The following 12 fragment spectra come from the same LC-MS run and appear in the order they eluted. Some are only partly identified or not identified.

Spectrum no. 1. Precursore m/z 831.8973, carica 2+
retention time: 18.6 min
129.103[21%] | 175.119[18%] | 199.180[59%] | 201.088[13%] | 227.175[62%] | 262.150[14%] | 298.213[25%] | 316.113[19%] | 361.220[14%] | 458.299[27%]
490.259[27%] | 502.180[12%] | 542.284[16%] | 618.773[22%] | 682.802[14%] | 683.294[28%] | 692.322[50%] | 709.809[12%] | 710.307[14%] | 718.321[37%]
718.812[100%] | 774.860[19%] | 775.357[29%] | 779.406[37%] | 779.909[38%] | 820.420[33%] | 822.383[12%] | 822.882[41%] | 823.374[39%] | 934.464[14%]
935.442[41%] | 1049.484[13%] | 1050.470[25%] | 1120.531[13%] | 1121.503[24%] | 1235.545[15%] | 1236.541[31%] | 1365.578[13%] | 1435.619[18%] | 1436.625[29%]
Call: LLAEDADN(+0.98)KSDEVSR
ID confidence: high
Not ruled out: none close
Precursor error: +3.4 ppm; Share of listed intensity explained: 73%; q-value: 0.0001; From protein: Tropomyosin (PSYICH_LOCUS13360, A0A9P0GJV2); Residues: 153-167; Species: Psylliodes chrysocephalus
Fragment annotation: 175.12 is y1, 262.15 is y2, 361.22 is y3, 490.26 is y4, 692.32 is y6, 820.42 is y7, 935.44 is y8, 1050.47 is y9, 1121.50 is y10, 1236.54 is y11, 618.77 is y11++, 1365.58 is y12, 683.29 is y12++, 1436.63 is y13, 718.81 is y13++, 775.36 is y14++, 227.18 is b2, 298.21 is b3, 542.28 is b5, 709.81 is y13-H2O++, 710.31 is y13-NH3++, 199.18 is a2, 822.88 is parent-H2O++, 823.37 is parent-NH3++, 201.09 is int AE, 316.11 is int AED

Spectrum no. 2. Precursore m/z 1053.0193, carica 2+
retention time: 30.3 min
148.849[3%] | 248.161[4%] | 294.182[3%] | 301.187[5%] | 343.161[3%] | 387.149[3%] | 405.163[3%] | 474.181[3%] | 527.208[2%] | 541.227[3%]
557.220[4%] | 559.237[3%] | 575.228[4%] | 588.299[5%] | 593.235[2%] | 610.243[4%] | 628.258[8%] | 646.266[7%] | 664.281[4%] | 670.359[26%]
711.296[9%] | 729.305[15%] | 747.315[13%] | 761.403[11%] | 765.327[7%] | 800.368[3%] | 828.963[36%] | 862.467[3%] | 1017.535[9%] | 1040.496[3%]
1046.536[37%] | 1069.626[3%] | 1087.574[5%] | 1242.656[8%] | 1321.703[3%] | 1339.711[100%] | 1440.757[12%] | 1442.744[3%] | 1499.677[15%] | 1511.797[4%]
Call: TSSESTATPPVPSTPSTEVTK as its M+1 isotope
ID confidence: fairly high
Not ruled out: none close
Share of listed intensity explained: 65%; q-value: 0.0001; From protein: Glycogenin (PSYICH_LOCUS4187, A0A9P0CGW5); Residues: 802-822; Species: Psylliodes chrysocephalus
Fragment annotation: 248.16 is y2, 761.40 is y7, 1046.54 is y10, 1242.66 is y12, 1339.71 is y13, 670.36 is y13++, 1440.76 is y14, 1511.80 is y15, 405.16 is b4, 593.24 is b6, 664.28 is b7, 765.33 is b8, 1321.70 is y13-H2O, 387.15 is b4-H2O, 474.18 is b5-H2O, 575.23 is b6-H2O, 646.27 is b7-H2O, 747.32 is b8-H2O, 1040.50 is b11-H2O, 294.18 is int PPV

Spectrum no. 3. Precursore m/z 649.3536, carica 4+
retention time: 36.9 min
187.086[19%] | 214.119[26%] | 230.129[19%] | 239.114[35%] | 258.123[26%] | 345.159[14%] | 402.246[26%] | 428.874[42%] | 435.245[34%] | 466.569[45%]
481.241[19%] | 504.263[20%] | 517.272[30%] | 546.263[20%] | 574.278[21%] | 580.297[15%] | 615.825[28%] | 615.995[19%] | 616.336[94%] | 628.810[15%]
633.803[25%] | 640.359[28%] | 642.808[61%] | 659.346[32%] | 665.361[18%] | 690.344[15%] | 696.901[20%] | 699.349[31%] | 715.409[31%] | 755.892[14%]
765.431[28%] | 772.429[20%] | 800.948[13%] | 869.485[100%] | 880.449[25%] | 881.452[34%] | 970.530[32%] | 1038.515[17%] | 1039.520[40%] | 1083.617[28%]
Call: HTPVRPNTDEHLILTPLIEQNR as its M+1 isotope
ID confidence: fairly high
Not ruled out: none close
Share of listed intensity explained: 51%; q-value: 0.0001; From protein: Serine carboxypeptidase (PSYICH_LOCUS3884, A0A9P0CPU7); Residues: 25-46; Species: Psylliodes chrysocephalus
Fragment annotation: 546.26 is y4, 659.35 is y5, 772.43 is y6, 869.49 is y7, 435.25 is y7++, 970.53 is y8, 1083.62 is y9, 239.11 is b2, 574.28 is b10++, 642.81 is b11++, 428.87 is b11+++, 699.35 is b12++, 466.57 is b12+++, 755.89 is b13++, 504.26 is b13+++, 715.41 is y12-NH3++, 633.80 is b11-H2O++, 690.34 is b12-H2O++

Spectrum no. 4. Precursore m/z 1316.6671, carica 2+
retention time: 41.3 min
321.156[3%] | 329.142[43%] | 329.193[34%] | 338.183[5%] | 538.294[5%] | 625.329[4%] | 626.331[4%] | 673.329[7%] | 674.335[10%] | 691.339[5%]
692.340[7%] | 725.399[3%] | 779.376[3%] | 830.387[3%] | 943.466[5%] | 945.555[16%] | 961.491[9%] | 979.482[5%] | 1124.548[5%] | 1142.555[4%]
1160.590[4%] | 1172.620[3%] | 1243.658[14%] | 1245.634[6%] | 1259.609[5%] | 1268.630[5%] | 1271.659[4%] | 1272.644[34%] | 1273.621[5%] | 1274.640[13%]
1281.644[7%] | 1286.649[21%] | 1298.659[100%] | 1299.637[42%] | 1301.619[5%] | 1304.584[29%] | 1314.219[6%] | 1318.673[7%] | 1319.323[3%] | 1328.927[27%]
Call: GSAFQTVSSLYREQLN(+0.98)NLMTTLR as its M+2 isotope
ID confidence: very low
Not ruled out: GSAFQTVSSLYREQLNN(+0.98)LMTTLR as its M+2 isotope, very low; GSAFQTVSSLYREQ(+0.98)LNNLMTTLR as its M+2 isotope, very low
Fragment annotation for the first candidate: 1243.66 is y21++, 691.34 is b7, 961.49 is y16-H2O++, 673.33 is b7-H2O, 1124.55 is b11-NH3, 674.34 is b7-H2O isotope, 692.34 is b7 isotope

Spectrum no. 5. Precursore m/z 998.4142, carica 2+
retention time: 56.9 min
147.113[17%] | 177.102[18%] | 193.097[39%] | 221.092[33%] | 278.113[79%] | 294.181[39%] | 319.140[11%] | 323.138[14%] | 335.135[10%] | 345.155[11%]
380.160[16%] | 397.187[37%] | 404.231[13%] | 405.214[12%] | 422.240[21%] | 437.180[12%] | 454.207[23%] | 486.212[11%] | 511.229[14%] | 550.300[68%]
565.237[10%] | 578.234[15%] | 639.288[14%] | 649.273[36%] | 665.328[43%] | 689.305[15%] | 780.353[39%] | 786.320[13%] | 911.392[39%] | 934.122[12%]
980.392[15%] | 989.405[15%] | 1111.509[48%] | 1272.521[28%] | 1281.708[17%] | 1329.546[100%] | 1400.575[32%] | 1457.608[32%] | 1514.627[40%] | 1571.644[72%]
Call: none found

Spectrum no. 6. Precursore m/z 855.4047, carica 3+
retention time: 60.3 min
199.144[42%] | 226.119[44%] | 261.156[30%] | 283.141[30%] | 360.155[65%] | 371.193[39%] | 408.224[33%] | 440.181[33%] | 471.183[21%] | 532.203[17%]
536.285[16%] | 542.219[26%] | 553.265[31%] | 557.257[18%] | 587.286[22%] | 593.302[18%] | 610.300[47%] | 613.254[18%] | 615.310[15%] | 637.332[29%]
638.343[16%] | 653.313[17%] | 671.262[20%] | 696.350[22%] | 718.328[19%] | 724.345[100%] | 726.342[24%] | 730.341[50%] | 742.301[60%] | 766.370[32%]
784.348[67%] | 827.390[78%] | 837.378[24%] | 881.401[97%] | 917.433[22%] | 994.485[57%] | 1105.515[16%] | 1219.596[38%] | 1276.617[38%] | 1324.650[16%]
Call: VVGDPFDPTTEQGPQIDETQFNK as its M+2 isotope
ID confidence: fairly high
Not ruled out: VVGDPFDPTTEQ(+0.98)GPQIDETQFNK as its M+1 isotope, very low
Deamidation and a 13C precursor both add about 1 Da.
Share of listed intensity explained: 60%; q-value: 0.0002; From protein: Aldehyde dehydrogenase domain-containing protein (PSYICH_LOCUS13986, A0A9P0GKG8); Residues: 342-364; Species: Psylliodes chrysocephalus
Fragment annotation for the first candidate: 261.16 is y2, 408.22 is y3, 536.29 is y4, 637.33 is y5, 766.37 is y6, 881.40 is y7, 994.49 is y8, 1219.60 is y10, 610.30 is y10++, 1276.62 is y11, 199.14 is b2, 371.19 is b4, 615.31 is b6, 730.34 is b7, 827.39 is b8, 1105.52 is y9-NH3, 553.27 is y9-NH3++, 226.12 is int PQ, 283.14 is int QGP, 360.16 is int DPF, 557.26 is int PTTEQ

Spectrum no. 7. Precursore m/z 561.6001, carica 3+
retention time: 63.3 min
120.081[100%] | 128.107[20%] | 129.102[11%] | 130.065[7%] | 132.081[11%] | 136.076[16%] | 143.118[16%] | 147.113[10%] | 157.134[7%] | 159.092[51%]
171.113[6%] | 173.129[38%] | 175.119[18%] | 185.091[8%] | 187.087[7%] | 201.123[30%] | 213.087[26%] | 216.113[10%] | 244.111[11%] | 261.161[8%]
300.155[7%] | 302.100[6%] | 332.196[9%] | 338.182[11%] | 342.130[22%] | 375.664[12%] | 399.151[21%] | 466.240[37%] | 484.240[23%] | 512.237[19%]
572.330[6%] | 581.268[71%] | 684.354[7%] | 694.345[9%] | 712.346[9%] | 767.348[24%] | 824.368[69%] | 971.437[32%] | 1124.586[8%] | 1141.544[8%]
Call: VTPDEGLFGWN(+0.98)QYR
ID confidence: high
Not ruled out: none close
Precursor error: +2.9 ppm; Share of listed intensity explained: 83%; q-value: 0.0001; From protein: Uncharacterized protein (PSYICH_LOCUS1702, A0A9P0CBI3); Residues: 192-205; Species: Psylliodes chrysocephalus
Fragment annotation: 175.12 is y1, 338.18 is y2, 466.24 is y3, 581.27 is y4, 767.35 is y5, 824.37 is y6, 971.44 is y7, 1141.54 is y9, 201.12 is b2, 712.35 is b7, 375.66 is y5-NH3++, 694.35 is b7-H2O, 173.13 is a2, 684.35 is a7, 143.12 is int GL-CO, 171.11 is int GL, 185.09 is int PD-CO, 213.09 is int PD, 261.16 is int LF, 300.16 is int EGL, 302.10 is int DEG, 342.13 is int PDE, 399.15 is int PDEG, 512.24 is int PDEGL, 120.08 is F immonium, 136.08 is Y immonium, 159.09 is W immonium

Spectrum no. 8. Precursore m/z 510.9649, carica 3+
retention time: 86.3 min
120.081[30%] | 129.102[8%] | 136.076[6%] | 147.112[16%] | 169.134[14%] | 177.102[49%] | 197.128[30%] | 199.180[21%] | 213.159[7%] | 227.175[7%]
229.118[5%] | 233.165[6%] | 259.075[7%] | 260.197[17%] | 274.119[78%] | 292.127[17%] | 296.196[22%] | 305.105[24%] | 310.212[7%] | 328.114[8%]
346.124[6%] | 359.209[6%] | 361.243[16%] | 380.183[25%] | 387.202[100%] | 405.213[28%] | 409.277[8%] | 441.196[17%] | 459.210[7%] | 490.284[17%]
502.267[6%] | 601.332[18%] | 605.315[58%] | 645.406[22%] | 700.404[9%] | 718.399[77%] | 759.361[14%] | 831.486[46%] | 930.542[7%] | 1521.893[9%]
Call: (+57.02)-FSIPVVLLDETLK
ID confidence: medium
Not ruled out: none close
Fragment annotation: 147.11 is y1, 260.20 is y2, 361.24 is y3, 490.28 is y4, 605.32 is y5, 718.40 is y6, 831.49 is y7, 930.54 is y8, 292.13 is b2, 405.21 is b3, 502.27 is b4, 601.33 is b5, 700.40 is b6, 129.10 is y1-H2O, 274.12 is b2-H2O, 387.20 is b3-H2O, 177.10 is a1, 169.13 is int PV-CO, 197.13 is int PV, 199.18 is int LL-CO, 213.16 is int VL, 227.18 is int LL, 229.12 is int LD, 296.20 is int PVV, 310.21 is int IPV, 328.11 is int DET-H2O, 346.12 is int DET, 459.21 is int LDET, 120.08 is F immonium

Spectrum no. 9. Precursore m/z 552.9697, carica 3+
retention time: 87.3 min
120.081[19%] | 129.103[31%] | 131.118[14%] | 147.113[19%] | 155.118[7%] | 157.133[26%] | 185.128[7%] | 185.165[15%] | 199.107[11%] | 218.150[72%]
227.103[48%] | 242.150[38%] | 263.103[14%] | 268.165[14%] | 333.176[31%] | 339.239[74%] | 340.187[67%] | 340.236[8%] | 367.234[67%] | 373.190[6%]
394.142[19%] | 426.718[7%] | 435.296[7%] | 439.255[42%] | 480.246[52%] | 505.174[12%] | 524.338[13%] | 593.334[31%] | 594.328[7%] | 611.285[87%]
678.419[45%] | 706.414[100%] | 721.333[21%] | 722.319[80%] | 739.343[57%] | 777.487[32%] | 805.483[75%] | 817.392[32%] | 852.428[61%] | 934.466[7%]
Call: ALT(-18.01)VPELVLQMFDAK
ID confidence: low
Not ruled out: ALTVPE(-18.01)LVLQMFDAK, very low
Same sequence; the site is what is uncertain.
From protein: Tubulin beta chain (PSYICH_LOCUS1934, A0A9P0G891); Residues: 283-297; Species: Psylliodes chrysocephalus
Fragment annotation for the first candidate: 147.11 is y1, 218.15 is y2, 333.18 is y3, 480.25 is y4, 611.29 is y5, 739.34 is y6, 852.43 is y7, 426.72 is y7++, 185.13 is b2, 268.17 is b3, 367.23 is b4, 593.33 is b6, 706.41 is b7, 805.48 is b8, 129.10 is y1-H2O, 721.33 is y6-H2O, 722.32 is y6-NH3, 934.47 is y8-NH3, 157.13 is a2, 339.24 is a4, 678.42 is a7, 777.49 is a8, 199.11 is int PE-CO, 227.10 is int PE, 242.15 is int LQ, 263.10 is int FD, 340.19 is int PEL, 373.19 is int LQM, 394.14 is int MFD, 439.26 is int VPEL, 120.08 is F immonium

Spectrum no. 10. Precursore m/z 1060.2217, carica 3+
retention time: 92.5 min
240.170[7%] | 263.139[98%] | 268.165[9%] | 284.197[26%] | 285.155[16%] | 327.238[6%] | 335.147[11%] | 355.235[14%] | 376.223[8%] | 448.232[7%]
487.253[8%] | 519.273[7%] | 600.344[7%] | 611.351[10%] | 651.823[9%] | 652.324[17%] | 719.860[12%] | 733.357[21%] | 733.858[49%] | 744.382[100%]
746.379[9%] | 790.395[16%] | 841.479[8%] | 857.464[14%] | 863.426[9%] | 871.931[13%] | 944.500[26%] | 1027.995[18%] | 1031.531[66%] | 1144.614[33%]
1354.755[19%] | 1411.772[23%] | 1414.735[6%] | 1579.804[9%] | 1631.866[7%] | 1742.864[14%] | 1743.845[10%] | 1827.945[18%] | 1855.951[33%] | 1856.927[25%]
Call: LVAAPLFELFDNSQGYGPIISSLPQALC(+57.02)R as its M+2 isotope
ID confidence: fairly high
Not ruled out: none close
Share of listed intensity explained: 49%; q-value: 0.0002; From protein: Cleavage and polyadenylation specificity factor subunit 5 (PSYICH_LOCUS14593, A0A9P0D987); Residues: 205-233; Species: Psylliodes chrysocephalus
Fragment annotation: 335.15 is y2, 448.23 is y3, 519.27 is y4, 744.38 is y6, 857.46 is y7, 944.50 is y8, 1031.53 is y9, 1144.61 is y10, 1354.76 is y12, 1411.77 is y13, 1631.87 is y15, 284.20 is b3, 355.24 is b4, 841.48 is b8, 1742.86 is y16-NH3, 327.24 is a4, 268.17 is int GPI, 487.25 is int PLFE

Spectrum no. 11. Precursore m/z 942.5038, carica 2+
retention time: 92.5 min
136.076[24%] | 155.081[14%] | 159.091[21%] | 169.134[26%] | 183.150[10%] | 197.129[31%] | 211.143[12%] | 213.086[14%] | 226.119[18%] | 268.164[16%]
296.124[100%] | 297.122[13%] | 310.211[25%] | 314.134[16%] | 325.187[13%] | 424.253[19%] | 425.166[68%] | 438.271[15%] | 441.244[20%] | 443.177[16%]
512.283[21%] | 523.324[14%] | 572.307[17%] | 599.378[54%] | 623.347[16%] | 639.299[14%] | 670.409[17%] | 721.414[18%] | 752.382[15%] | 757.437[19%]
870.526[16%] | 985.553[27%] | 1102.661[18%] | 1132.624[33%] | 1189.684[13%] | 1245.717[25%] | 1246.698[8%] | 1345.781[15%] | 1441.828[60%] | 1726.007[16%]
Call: (+27.99)-SPTEPVLFDLSAPLLEK
ID confidence: medium
Not ruled out: S(+27.99)PTEPVLFDLSAPLLEK, very low
Same sequence; the site is what is uncertain.
From protein: Uncharacterized protein (PSYICH_LOCUS10994, A0A9P0D3R4); Residues: 516-532; Species: Psylliodes chrysocephalus
Fragment annotation for the first candidate: 599.38 is y5, 670.41 is y6, 757.44 is y7, 870.53 is y8, 985.55 is y9, 1132.62 is y10, 1245.72 is y11, 623.35 is y11++, 1441.83 is y13, 721.41 is y13++, 213.09 is b2, 314.13 is b3, 443.18 is b4, 639.30 is b6, 752.38 is b7, 296.12 is b3-H2O, 425.17 is b4-H2O, 169.13 is int PV-CO, 183.15 is int PL-CO, 197.13 is int PV, 211.14 is int PL, 310.21 is int PVL, 572.31 is int PVLFD

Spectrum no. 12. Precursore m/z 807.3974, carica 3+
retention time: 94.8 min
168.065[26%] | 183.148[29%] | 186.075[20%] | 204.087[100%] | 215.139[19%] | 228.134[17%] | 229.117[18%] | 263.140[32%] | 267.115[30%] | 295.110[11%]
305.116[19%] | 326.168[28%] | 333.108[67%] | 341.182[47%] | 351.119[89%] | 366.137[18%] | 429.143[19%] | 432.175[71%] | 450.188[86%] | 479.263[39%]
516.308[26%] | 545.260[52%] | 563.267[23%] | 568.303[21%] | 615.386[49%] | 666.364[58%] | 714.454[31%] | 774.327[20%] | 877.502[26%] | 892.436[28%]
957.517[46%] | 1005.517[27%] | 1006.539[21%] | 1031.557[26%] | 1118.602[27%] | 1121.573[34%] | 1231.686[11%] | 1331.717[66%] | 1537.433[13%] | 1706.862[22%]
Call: GFEVIYM(+15.99)TEPIDEYVVQQLK as its M+3 isotope
ID confidence: fairly high
Not ruled out: none close
Share of listed intensity explained: 24%; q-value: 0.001; From protein: Heat shock protein 83 (PSYICH_LOCUS6108, A0A9P0GD21); Residues: 502-521; Species: Psylliodes chrysocephalus
Fragment annotation: 516.31 is y4, 615.39 is y5, 714.45 is y6, 877.50 is y7, 1006.54 is y8, 1121.57 is y9, 1331.72 is y11, 666.36 is y11++, 326.17 is int PID

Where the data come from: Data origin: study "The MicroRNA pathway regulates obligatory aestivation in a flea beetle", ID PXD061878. The sample under study is from Psylliodes chrysocephalus. Protease for the digest: trypsin. Tandem mass spectra were obtained on Q Exactive by means of HCD fragmentation.